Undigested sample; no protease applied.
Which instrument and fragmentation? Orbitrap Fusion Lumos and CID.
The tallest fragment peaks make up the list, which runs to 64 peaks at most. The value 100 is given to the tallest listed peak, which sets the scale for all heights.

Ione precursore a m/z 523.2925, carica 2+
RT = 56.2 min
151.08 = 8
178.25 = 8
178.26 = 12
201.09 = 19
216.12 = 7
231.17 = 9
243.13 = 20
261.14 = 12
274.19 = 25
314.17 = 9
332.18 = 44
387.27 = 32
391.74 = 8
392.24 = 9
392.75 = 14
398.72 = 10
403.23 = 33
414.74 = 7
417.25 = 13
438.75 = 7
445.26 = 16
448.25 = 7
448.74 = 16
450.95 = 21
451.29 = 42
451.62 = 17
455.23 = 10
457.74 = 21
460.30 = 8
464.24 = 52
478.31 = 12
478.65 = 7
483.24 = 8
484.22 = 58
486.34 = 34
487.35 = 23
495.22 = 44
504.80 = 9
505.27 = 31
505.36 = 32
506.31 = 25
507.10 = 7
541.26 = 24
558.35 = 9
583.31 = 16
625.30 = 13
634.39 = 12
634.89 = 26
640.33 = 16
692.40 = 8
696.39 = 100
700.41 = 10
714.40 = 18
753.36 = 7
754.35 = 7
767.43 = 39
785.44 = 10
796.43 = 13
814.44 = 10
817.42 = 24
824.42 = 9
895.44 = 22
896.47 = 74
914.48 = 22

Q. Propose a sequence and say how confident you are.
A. ETEKIIAEL 0.85; alternatively EKETLIAEI 0.10
Another sequence also explains some of the peaks.

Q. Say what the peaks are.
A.
- y2-H2O, 243.13
- y2, 261.14
- y3-H2O, 314.17
- y3, 332.18
- y4, 445.26
- b8-H2O 2+, 448.74
- b8 2+, 457.74
- y5, 558.35
- b5-H2O, 583.31
- b6-H2O, 696.39
- b6, 714.40
- b7-H2O, 767.43
- b7, 785.44
- b8-H2O, 896.47
- b8, 914.48

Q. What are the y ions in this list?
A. y2, y3, y4 and y5.

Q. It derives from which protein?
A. Kinesin-like protein KIF1C (KIF1C, O43896), residues 446 to 454; number of other genes with the same peptide: 1.